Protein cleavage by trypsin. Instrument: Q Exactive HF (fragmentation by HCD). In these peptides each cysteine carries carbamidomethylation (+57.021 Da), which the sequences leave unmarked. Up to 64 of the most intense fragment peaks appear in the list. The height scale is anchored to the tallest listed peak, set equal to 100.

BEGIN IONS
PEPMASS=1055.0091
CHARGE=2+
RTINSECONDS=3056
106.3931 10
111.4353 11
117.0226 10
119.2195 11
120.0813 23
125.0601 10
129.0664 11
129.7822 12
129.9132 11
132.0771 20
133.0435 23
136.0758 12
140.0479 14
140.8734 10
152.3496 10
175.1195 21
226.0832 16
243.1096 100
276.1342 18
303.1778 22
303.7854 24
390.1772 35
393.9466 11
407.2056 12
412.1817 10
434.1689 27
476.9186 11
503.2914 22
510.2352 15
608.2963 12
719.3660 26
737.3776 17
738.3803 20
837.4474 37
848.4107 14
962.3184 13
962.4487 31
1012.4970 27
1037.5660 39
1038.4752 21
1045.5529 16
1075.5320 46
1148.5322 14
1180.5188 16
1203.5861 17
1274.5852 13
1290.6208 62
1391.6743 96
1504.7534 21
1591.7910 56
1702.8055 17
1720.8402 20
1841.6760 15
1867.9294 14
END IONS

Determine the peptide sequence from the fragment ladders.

The precursor has m/z 1055.0091 and charge 2+, which gives a neutral mass of 2108.004 Da.

For the y series, read from the C-terminus and start from water plus a proton (19.018):
y1 175.1195: +156.1017 = R
y2 303.1778: +128.0583 = Q
y4 503.2914: +200.1136 = possibly L/I + S, or T + V
y6 719.3660: +216.0746 = possibly D + T, or E + S
y7 848.4107: +129.0447 = E
y8 962.4487: +114.0380 = N
y9 1075.5320: +113.0833 = L/I
y10 1203.5861: +128.0541 = Q
y11 1290.6208: +87.0347 = S
y12 1391.6743: +101.0535 = T
y13 1504.7534: +113.0791 = L/I
y14 1591.7910: +87.0376 = S
Subtracting the last y ion from MH+: 517.22 = a gap of unknown composition

b series | from N-terminus | start H+ (1.007):
b2 243.1096: +242.1023 = possibly N + Q
b3 390.1772: +147.0676 = F

The complement of y 1591.7910 lies 128.05 from b 390.1772: Q

Partial sequence: [242.1023 Da]FQSLTSQLNE[216.0746 Da][200.1136 Da]QR. Any L could be I.

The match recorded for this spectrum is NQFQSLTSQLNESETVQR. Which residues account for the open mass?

242.1023 = NQ (calculated 242.102)
216.0746 = SE (calculated 216.075)
200.1136 = TV (calculated 200.116)
The whole peptide comes to 2108.013 Da, against 2108.004 measured.

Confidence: very likely
Annotation: immonium F (120.0813); y1 (175.1195); b2-17 (226.0832); b2 (243.1096); int. QF (276.1342); y2 (303.1778); b3 (390.1772); y4 (503.2914); y6 (719.3660); y7 (848.4107); y8 (962.4487); y9 (1075.5320); y10 (1203.5861); y11 (1290.6208); y12 (1391.6743); y13 (1504.7534); y14 (1591.7910); y15-17 (1702.8055)